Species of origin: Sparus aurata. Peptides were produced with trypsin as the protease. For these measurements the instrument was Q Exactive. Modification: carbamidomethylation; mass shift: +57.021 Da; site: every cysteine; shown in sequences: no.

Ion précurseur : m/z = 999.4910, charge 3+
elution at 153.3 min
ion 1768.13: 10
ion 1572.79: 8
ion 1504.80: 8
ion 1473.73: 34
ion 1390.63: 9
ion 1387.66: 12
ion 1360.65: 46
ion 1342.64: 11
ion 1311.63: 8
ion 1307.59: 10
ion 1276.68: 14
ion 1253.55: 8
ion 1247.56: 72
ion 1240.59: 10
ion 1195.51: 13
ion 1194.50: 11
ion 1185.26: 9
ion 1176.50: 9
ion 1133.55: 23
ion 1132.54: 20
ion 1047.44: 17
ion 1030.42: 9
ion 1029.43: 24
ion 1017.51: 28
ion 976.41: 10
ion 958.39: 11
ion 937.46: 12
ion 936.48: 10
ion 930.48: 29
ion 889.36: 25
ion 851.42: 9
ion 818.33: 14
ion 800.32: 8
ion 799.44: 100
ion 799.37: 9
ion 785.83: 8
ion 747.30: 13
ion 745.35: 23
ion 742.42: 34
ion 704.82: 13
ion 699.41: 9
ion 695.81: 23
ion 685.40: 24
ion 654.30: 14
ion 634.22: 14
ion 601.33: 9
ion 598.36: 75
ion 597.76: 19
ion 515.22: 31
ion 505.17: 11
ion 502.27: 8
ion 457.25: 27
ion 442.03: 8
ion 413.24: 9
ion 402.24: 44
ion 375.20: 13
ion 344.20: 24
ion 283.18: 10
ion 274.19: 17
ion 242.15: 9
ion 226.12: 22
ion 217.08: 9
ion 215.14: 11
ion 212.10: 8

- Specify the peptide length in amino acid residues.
  28 residues in total.

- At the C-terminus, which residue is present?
  Arginine (R).

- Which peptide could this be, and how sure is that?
  CTQDELAASAFLTVLLDDSM[+15.9949]GGSPVQVR
P(correct): 90%

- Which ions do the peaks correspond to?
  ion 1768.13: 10 [?]
ion 1572.79: 8 [?]
ion 1504.80: 8 [?]
ion 1473.73: 34 [?]
ion 1390.63: 9 [b13-H2O]
ion 1387.66: 12 [?]
ion 1360.65: 46 [?]
ion 1342.64: 11 [?]
ion 1311.63: 8 [?]
ion 1307.59: 10 [b12]
ion 1276.68: 14 [?]
ion 1253.55: 8 [?]
ion 1247.56: 72 [?]
ion 1240.59: 10 [?]
ion 1195.51: 13 [b11 isotope]
ion 1194.50: 11 [b11]
ion 1185.26: 9 [?]
ion 1176.50: 9 [b11-H2O]
ion 1133.55: 23 [?]
ion 1132.54: 20 [?]
ion 1047.44: 17 [b10]
ion 1030.42: 9 [b10-NH3]
ion 1029.43: 24 [b10-H2O]
ion 1017.51: 28 [?]
ion 976.41: 10 [b9]
ion 958.39: 11 [b9-H2O]
ion 937.46: 12 [?]
ion 936.48: 10 [?]
ion 930.48: 29 [?]
ion 889.36: 25 [b8]
ion 851.42: 9 [?]
ion 818.33: 14 [b7]
ion 800.32: 8 [b7-H2O]
ion 799.44: 100 [y8]
ion 799.37: 9 [?]
ion 785.83: 8 [?]
ion 747.30: 13 [b6]
ion 745.35: 23 [?]
ion 742.42: 34 [y7]
ion 704.82: 13 [?]
ion 699.41: 9 [?]
ion 695.81: 23 [?]
ion 685.40: 24 [y6]
ion 654.30: 14 [?]
ion 634.22: 14 [b5]
ion 601.33: 9 [?]
ion 598.36: 75 [y5]
ion 597.76: 19 [?]
ion 515.22: 31 [?]
ion 505.17: 11 [b4]
ion 502.27: 8 [?]
ion 457.25: 27 [?]
ion 442.03: 8 [?]
ion 413.24: 9 [?]
ion 402.24: 44 [y3]
ion 375.20: 13 [?]
ion 344.20: 24 [?]
ion 283.18: 10 [?]
ion 274.19: 17 [y2]
ion 242.15: 9 [?]
ion 226.12: 22 [?]
ion 217.08: 9 [?]
ion 215.14: 11 [int. LT]
ion 212.10: 8 [?]

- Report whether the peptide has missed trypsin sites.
  There are none.